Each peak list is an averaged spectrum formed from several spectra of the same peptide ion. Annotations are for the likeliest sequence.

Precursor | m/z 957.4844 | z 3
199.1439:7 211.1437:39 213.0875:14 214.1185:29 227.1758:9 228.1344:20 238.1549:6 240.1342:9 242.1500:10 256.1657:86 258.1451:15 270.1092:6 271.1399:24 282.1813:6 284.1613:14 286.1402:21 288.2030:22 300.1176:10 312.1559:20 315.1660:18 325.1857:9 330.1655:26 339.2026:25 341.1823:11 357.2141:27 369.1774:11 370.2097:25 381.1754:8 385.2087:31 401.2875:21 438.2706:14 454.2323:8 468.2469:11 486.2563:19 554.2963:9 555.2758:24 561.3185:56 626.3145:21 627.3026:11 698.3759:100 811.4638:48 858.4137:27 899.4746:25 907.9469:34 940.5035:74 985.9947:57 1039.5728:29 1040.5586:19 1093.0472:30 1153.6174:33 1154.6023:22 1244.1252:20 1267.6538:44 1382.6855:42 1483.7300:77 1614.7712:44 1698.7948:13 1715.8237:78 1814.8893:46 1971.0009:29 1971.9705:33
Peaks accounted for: 288.2030 y2 | 401.2875 y3 | 561.3185 y4 | 698.3759 y5 | 811.4638 y6 | 940.5035 y7 | 1039.5728 y8 | 1153.6174 y9 | 1267.6538 y10 | 1382.6855 y11 | 1483.7300 y12 | 1614.7712 y13 | 1715.8237 y14 | 858.4137 y14^2 | 1814.8893 y15 | 907.9469 y15^2 | 985.9947 y17^2 | 1093.0472 y19^2 | 256.1657 b3 | 385.2087 b4 | 486.2563 b5 | 341.1823 y5-NH3^2 | 1698.7948 y14-NH3 | 238.1549 b3-H2O | 468.2469 b5-H2O | 555.2758 b6-H2O | 357.2141 a4 | 199.1439 internal VV | 214.1185 internal NV | 227.1758 internal LI | 312.1559 internal VET-H2O | 330.1655 internal VET | 1040.5586 y8 M+1 | 1154.6023 y9 M+1
Sequences that fit:
* GVVETSLN[+0.9840]VGVVTMTDNNVEIHC[+57.0215]LIR (prob. 99%)
PTMs: deamidation on N8 and carbamidomethylation on C23 | Calculated mass: 2869.4314 Da | Matched intensity: 73% | Bond coverage: 19 of 25 | From protein: Cytosol non-specific dipeptidase (pepD, P15288) | Position in protein: 340-365

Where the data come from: The material is from Escherichia coli. Fragmentation: HCD.